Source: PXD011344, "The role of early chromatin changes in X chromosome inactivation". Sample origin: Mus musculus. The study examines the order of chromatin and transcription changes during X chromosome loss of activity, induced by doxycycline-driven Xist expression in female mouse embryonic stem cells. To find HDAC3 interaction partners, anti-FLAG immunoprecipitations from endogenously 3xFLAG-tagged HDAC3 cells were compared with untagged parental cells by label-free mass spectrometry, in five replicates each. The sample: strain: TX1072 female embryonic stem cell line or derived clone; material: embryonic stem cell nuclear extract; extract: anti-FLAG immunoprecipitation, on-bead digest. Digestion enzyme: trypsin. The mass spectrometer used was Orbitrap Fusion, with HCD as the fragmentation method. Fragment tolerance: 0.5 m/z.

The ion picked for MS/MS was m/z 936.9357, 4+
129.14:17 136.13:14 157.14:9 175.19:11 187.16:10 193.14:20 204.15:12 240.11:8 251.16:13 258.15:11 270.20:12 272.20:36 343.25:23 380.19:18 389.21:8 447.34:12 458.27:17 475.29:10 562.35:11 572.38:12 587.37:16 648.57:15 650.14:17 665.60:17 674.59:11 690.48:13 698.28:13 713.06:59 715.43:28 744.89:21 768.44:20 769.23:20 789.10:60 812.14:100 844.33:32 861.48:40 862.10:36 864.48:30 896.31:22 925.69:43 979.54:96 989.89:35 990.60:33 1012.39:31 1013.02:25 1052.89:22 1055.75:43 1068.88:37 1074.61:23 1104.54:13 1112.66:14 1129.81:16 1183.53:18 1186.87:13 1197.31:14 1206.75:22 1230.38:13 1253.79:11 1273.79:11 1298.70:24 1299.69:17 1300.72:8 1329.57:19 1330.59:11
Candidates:
1. GVIMSAHSLTDSSSDFMEQVSTSNEDVSLKDGSVGK (confidence 0.99)
Mods: none
Bonds covered: 19 of 35
Observed mass: 3743.714 Da
Order not shown by the fragments: G1-V2, M4-L9, T10-D11, T22-S23, N24-E25, D26-L29, G32-V34, G35-K36
Fragment matches: y2 +GK at 204.15; y5 +GSV at 447.34; y6 +D at 562.35; y7 +K at 690.48; y11 at 1104.54; y13++ +NE at 674.59; y15++ +TS at 768.44; y16++ +S at 812.14; y17++ +V at 861.48; y18++ +Q at 925.69; y19++ +E at 989.89; y20++ +M at 1055.75; y22++ +DF at 1186.87; y24++ +SS at 1273.79; b2 +GV at 157.14; b3 +I at 270.20; b9 at 896.31; b11 +TD at 1112.66; b15++ at 744.89; b19++ at 1012.39; y13-H2O at 1329.57; b10-H2O at 979.54; a2 or y1-H2O at 129.14; y13-H2O M+1 at 1330.59